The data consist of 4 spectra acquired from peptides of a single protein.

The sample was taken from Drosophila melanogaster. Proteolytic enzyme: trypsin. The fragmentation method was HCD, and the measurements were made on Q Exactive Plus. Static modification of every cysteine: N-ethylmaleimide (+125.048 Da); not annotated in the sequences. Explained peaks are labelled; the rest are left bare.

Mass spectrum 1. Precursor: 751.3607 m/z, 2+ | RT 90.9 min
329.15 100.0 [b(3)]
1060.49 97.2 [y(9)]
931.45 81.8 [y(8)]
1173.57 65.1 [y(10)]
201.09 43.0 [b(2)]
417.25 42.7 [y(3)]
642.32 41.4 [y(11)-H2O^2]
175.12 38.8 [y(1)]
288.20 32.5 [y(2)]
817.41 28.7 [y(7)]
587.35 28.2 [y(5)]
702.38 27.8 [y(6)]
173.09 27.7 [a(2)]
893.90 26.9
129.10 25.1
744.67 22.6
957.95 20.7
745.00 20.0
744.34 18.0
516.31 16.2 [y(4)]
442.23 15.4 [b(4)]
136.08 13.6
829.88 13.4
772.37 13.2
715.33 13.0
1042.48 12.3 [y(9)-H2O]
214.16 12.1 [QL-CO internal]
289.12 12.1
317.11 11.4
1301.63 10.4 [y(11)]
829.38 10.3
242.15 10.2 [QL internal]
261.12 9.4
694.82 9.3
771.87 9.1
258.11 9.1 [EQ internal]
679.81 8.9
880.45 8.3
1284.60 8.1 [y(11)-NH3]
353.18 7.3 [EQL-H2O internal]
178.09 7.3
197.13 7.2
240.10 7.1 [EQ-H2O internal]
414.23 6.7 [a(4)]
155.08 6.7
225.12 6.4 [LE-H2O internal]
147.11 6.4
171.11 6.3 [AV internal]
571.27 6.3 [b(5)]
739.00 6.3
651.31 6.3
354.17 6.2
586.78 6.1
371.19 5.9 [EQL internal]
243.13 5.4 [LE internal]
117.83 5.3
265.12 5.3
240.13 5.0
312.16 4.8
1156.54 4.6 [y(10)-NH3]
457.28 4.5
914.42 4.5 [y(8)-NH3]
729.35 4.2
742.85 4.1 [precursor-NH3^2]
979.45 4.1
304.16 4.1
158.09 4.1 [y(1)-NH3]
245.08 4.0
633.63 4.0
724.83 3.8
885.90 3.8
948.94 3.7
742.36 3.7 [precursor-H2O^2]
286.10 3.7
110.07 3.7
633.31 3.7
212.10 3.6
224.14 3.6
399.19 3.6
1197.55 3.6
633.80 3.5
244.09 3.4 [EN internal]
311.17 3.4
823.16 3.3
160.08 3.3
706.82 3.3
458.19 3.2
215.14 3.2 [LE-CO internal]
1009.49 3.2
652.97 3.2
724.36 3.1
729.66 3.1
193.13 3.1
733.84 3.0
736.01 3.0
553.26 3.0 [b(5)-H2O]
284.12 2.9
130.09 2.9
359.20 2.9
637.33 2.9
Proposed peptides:
* AEQLENDDAVEIR, probability 0.99

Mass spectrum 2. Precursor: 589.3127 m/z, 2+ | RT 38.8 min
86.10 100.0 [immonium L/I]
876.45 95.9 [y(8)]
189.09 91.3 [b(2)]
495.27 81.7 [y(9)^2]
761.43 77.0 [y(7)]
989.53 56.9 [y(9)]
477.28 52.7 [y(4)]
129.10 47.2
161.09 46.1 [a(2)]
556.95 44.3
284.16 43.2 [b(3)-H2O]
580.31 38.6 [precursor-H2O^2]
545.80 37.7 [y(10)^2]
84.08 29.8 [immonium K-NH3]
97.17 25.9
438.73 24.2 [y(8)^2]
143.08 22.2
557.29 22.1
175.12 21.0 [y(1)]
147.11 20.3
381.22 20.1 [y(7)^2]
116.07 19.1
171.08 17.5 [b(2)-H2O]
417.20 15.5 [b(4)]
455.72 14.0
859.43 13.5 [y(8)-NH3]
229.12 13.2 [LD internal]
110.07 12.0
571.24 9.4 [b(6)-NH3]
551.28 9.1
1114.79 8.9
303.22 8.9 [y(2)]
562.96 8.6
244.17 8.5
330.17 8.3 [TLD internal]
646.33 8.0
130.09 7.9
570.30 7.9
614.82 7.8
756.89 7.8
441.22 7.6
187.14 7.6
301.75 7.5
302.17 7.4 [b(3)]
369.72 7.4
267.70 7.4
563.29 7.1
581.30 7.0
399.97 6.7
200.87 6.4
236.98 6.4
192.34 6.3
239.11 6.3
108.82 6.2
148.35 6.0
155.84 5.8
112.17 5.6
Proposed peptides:
* STLDGNISSKR, probability 0.99

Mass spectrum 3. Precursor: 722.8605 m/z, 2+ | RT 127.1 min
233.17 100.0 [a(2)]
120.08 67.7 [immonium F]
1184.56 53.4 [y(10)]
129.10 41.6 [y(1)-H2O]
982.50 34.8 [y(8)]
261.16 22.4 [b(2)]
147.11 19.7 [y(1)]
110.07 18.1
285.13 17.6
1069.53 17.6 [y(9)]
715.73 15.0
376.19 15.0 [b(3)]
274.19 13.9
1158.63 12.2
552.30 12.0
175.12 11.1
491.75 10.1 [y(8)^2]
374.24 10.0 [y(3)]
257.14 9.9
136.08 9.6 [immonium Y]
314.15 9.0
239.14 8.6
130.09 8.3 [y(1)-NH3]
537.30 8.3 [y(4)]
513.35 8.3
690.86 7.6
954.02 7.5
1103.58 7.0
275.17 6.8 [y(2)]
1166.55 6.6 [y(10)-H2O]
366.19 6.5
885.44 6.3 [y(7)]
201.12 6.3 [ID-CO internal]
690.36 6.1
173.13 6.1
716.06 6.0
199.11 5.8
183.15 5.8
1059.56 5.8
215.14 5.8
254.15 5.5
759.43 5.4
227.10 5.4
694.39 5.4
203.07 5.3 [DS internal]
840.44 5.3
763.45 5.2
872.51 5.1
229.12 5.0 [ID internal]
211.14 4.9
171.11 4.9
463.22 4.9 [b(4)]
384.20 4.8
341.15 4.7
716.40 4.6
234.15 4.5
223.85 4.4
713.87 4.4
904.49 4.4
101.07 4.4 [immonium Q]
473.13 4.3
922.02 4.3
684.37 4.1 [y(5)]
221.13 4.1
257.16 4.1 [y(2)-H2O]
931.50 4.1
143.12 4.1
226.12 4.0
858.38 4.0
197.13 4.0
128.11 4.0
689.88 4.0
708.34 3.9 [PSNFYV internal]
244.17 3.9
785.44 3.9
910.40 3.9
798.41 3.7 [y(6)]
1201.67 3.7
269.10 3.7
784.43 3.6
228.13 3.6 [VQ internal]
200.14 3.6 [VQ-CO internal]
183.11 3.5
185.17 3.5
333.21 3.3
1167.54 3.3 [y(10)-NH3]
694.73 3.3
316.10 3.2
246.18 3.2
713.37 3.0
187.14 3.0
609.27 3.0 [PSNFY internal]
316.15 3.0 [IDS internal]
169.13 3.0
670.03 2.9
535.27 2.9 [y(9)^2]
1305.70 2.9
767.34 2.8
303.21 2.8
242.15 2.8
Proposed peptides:
* FIDSPSNFYVQK, probability 0.99

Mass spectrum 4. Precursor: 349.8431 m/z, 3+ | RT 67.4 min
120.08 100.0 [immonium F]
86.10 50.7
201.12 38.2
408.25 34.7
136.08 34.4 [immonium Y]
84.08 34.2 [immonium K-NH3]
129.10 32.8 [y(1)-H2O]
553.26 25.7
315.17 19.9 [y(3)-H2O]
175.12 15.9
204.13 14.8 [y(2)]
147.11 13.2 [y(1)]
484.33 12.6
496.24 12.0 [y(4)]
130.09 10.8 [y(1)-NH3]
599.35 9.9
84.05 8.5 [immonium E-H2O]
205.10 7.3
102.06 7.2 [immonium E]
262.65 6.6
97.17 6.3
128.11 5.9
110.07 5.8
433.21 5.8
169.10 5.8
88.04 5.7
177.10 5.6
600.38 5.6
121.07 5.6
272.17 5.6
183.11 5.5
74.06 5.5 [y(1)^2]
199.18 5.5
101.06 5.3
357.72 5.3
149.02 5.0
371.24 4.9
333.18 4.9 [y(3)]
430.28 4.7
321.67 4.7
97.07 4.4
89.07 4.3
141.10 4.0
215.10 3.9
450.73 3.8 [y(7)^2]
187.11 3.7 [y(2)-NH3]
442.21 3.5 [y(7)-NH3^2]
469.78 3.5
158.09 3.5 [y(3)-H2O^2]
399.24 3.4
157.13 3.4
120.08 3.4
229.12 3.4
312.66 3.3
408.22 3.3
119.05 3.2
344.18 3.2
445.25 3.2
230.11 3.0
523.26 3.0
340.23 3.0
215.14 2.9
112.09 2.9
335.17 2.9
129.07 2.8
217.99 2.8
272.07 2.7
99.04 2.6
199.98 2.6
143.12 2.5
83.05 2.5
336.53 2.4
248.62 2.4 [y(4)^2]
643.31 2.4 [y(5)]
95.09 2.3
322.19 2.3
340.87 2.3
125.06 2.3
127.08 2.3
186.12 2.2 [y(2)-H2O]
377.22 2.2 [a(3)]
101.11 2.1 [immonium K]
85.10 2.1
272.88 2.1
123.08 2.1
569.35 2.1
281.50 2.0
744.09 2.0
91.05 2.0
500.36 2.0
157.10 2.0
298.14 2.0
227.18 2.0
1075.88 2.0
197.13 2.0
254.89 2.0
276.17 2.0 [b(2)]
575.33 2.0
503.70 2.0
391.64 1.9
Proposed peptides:
* FKEFYEGK, probability 0.99

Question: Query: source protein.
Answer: Protein tudor (tud, P25823).